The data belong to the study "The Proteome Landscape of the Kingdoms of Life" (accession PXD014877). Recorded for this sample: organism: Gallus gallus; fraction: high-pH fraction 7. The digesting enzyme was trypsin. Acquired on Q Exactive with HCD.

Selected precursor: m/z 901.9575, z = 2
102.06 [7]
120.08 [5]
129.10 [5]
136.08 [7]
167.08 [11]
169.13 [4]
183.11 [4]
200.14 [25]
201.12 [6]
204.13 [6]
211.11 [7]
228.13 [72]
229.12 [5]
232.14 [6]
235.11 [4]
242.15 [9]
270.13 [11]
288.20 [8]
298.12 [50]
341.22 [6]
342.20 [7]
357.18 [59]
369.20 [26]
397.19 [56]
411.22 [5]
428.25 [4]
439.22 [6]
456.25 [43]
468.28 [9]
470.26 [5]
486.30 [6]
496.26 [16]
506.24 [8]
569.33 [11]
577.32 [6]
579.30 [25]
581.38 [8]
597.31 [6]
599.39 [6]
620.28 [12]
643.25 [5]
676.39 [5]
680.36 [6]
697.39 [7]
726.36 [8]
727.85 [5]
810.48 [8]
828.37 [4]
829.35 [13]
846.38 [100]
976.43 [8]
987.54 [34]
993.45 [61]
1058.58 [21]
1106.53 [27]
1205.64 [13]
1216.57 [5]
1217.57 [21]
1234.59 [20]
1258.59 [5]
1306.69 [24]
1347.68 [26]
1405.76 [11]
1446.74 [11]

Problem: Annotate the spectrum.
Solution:
  102.06 Imm-E
  120.08 Imm-F
  129.10 y1-H2O
  200.14 a2
  201.12 EV-CO internal
  204.13 y2
  211.11 b2-NH3
  228.13 b2
  229.12 EV internal
  242.15 IQ internal
  341.22 VIQ internal
  342.20 LEV internal
  357.18 b3
  428.25 a4
  439.22 b4-NH3
  456.25 b4
  470.26 EVIQ internal
  506.24 y5
  569.33 b5
  620.28 y6
  643.25 PENGNM internal
  680.36 b6-NH3
  697.39 b6
  828.37 y8-H2O
  829.35 y8-NH3
  846.38 y8
  976.43 y9-NH3
  993.45 y9
  1106.53 y10
  1216.57 y11-H2O
  1217.57 y11-NH3
  1234.59 y11
  1347.68 y12
  1446.74 y13

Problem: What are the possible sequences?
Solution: NLEVIQLFPENGNMGK (confidence 0.99)

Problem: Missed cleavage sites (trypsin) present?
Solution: It has none.

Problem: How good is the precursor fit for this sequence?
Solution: By calculation the m/z is 901.9589, which means an error of -1.6 ppm.

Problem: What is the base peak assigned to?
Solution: At m/z 846.38: y8, corresponding to the last 8 residues (PENGNMGK), charge 1+.